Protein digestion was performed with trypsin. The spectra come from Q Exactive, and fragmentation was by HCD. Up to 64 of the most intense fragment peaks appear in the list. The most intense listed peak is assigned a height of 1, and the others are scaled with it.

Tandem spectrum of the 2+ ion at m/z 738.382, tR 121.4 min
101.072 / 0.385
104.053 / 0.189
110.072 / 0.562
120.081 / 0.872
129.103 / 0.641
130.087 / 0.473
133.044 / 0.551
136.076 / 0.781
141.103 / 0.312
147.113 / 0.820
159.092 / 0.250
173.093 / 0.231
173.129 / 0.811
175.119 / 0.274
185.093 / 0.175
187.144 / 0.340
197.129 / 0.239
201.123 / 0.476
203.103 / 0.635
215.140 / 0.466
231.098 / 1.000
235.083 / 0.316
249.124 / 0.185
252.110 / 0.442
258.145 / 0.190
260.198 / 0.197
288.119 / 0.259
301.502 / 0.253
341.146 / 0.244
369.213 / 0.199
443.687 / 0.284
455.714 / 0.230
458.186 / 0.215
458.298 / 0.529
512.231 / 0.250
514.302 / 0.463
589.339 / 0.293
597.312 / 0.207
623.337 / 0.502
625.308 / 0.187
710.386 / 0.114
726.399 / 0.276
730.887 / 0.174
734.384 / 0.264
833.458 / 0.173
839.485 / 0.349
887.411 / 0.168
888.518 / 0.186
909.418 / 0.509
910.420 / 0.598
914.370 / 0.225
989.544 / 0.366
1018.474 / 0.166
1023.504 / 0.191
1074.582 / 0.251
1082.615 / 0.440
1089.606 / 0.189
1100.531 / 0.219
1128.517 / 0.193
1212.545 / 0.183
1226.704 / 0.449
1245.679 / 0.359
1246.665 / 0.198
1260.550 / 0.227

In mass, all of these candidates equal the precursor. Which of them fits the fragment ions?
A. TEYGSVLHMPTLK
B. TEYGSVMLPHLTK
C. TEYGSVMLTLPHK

A fits best. In terms of matched b and y ions, the counts are 11 for A, 6 for B and 6 for C.

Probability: 0.99
Ion assignments:
b2 231.098
y1 147.113
imm Y 136.076
y1-H2O 129.103
a2 203.103
imm H 110.072
y4 458.298
y11(2+) 623.337
y1-NH3 130.087
y10 1082.615
y11 1245.679
y7 839.485
y5 589.339
y6 726.399
y2 260.198
imm M 104.053
b9 1018.474